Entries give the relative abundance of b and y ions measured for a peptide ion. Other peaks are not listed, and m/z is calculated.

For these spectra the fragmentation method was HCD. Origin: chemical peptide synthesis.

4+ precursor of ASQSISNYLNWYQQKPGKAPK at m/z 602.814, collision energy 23
147.1128[0.9] y1+
159.0764[14.1] b2+
244.1656[2.1] y2+
287.1350[4.0] b3+
299.1896[0.6] y6++
315.2027[1.1] y3+
363.2371[0.7] y7++
374.1670[6.9] b4+
382.2206[1.3] y10+++
427.2664[0.4] y8++
444.2471[3.8] y11+++
482.2614[8.3] y12+++
487.2511[6.1] b5+
491.2956[4.5] y9++
519.9561[7.3] y13+++
572.8273[23.6] y10++
574.3105[8.0] y14+++
597.3719[2.3] y6+
612.3248[5.6] y15+++
641.3355[24.7] y16+++
665.8669[27.4] y11++
679.0302[10.9] y17+++
688.3260[7.4] b7+
708.0408[25.4] y18+++
722.8884[100.0] y12++
750.7271[15.4] y19+++
779.4304[26.7] y13++
779.7377[2.3] y20+++
851.3893[12.8] b8+
860.9621[5.7] y14++
917.9836[2.7] y15++
961.4996[8.2] y16++
964.4734[1.0] b9+
1078.5164[1.4] b10+

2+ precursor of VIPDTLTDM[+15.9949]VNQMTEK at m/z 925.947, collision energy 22
147.1128[1.6] y1+
213.1598[2.8] b2+
276.1554[1.6] y2+
377.2031[2.3] y3+
508.2436[2.0] y4+
639.3712[2.9] b6+
713.8312[1.7] y12++
750.3451[2.7] y6+
819.8711[100.0] y14++
876.4131[1.7] y15++
1111.4758[1.7] y9+
1212.5236[3.9] y10+
1426.6553[1.9] y12+
1638.7350[5.5] y14+

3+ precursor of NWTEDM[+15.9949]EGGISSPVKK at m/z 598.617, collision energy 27
147.1128[1.8] y1+
275.2078[1.8] y2+
279.6841[0.4] y5++
301.1295[15.9] b2+
323.2001[1.4] y6++
379.7422[0.7] y7++
402.1772[1.7] b3+
408.2529[1.8] y8++
436.7636[3.2] y9++
471.3289[3.9] y4+
501.2849[0.9] y10++
558.3610[3.1] y5+
574.8026[4.4] y11++
632.3161[10.1] y12++
645.3930[13.5] y6+
646.2467[0.6] b5+
696.8374[21.4] y13++
747.3613[100.0] y14++
758.4771[1.5] y7+
793.2821[0.6] b6+
824.3696[1.6] b15++
840.4009[3.8] y15++
872.5200[5.3] y9+
1001.5626[1.6] y10+
1036.3677[1.4] b9+
1148.5980[0.4] y11+
1263.6249[0.8] y12+

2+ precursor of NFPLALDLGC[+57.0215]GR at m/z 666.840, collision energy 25
175.1190[1.1] y1+
232.1404[3.2] y2+
262.1186[43.1] b2+
359.1714[12.8] b3+
392.1711[3.9] y3+
395.6974[0.9] y7++
449.1925[18.7] y4+
472.2554[3.0] b4+
487.7580[1.5] y9++
536.2844[100.0] y10++
543.2925[8.2] b5+
562.2766[17.0] y5+
609.8186[1.9] y11++
656.3766[3.0] b6+
677.3035[23.1] y6+
790.3876[21.1] y7+
861.4247[22.1] y8+
974.5088[6.7] y9+
1071.5615[33.8] y10+

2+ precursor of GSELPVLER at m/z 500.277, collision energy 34
145.0608[7.9] b2+
175.1190[8.4] y1+
274.1034[16.2] b3+
304.1616[1.8] y2+
307.1870[12.4] y5++
363.7291[0.7] y6++
387.1874[1.3] b4+
417.2456[6.3] y3+
516.3140[5.7] y4+
613.3668[100.0] y5+
726.4509[10.0] y6+
855.4935[3.7] y7+

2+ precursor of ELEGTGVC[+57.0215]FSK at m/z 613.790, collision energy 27
147.1128[30.3] y1+
234.1448[21.6] y2+
243.1339[46.5] b2+
372.1765[15.0] b3+
381.2133[16.4] y3+
541.2439[46.9] y4+
697.3338[70.2] y6+
798.3815[32.0] y7+
855.4029[100.0] y8+
984.4455[64.8] y9+

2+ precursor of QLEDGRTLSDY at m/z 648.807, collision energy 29
182.0812[100.0] y1+
242.1499[28.6] b2+
297.1081[56.8] y2+
350.1747[0.5] b6++
371.1925[9.5] b3+
377.6901[1.0] y6++
384.1401[14.5] y3+
400.6985[0.4] b7++
457.2405[2.0] b8++
463.7143[0.5] y8++
486.2195[1.2] b4+
497.2242[1.6] y4+
500.7565[2.4] b9++
528.2357[2.1] y9++
558.2700[24.5] b10++
584.7776[0.7] y10++
598.2719[1.6] y5+
699.3420[1.7] b6+
754.3730[2.8] y6+
800.3897[1.7] b7+
811.3945[37.9] y7+
913.4738[5.3] b8+
926.4214[41.3] y8+
1000.5058[4.0] b9+
1055.4640[77.7] y9+
1115.5327[4.0] b10+
1168.5481[11.4] y10+

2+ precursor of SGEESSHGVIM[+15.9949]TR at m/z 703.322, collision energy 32
145.0608[18.8] b2+
175.1190[19.6] y1+
274.1034[40.1] b3+
415.2211[30.0] y7++
502.2531[42.4] y9++
536.2861[46.1] y4+
566.7744[37.9] y10++
635.3545[29.2] y5+
659.8065[27.3] y12++
692.3760[100.0] y6+
714.2689[34.7] b7+
771.2904[21.8] b8+
829.4349[47.1] y7+
870.3588[23.5] b9+
916.4669[39.7] y8+
1003.4990[39.8] y9+